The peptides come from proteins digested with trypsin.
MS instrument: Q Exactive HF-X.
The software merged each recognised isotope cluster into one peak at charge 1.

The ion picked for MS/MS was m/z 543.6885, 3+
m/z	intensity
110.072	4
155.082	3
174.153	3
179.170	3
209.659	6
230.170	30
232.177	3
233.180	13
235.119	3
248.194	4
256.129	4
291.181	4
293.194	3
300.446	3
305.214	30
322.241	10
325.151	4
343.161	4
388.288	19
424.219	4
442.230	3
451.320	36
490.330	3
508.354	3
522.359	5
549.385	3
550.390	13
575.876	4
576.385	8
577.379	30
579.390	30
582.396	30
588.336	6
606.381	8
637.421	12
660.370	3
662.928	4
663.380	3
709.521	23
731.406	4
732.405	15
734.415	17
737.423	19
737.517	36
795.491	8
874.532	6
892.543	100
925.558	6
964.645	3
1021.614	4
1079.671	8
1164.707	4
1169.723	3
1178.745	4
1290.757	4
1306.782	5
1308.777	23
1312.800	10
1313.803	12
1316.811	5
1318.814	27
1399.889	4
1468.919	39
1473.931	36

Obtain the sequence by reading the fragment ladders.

Since the precursor at m/z 543.6885 has charge 3+, its neutral mass is 1628.044 Da.

y ladder (C-terminus first), start = water + proton (19.018):
y1 451.320: +432.302 = K(+304.21)
y2 550.390: +99.070 = V
y3 637.421: +87.031 = S
y5 795.491: +158.070 = a mass that would fit A + S, or G + T
y6 892.543: +97.052 = P
Delta mass, final y ion to intact peptide (MH+): 736.51 = K(+304.21) with the terminal +304.21

b ions: N-terminus first, starting mass one proton (1.007):
b1 737.517: +736.510 = K(+304.21) with the terminal +304.21
b 1079.671: +342.154 = a gap that this step does not resolve
b 1178.745: +99.074 = V
From: last b ion; to: whole peptide (MH+ - H2O); difference: 432.30 = K(+304.21)

Sequence with mass gaps: (tmtpro)-K(tmtpro)P[158.070 Da]SVK(tmtpro).

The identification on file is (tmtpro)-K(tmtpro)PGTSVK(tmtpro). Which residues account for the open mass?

158.070 = GT (calculated 158.069)
Calculated mass 1628.044 Da; observed 1628.044 Da.

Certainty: firm, 98%
Labelled peaks: y6 = 892.54 | b1 = 737.52 | y1 = 451.32 | cleaved tag = 305.21 | a1 = 709.52 | y2 = 550.39 | y3 = 637.42 | b5 = 1079.67 | y5 = 795.49 | y6-H2O = 874.53 | b6 = 1178.75 | internal PGTS = 343.16 | internal PGT = 256.13 | internal PGTSV = 442.23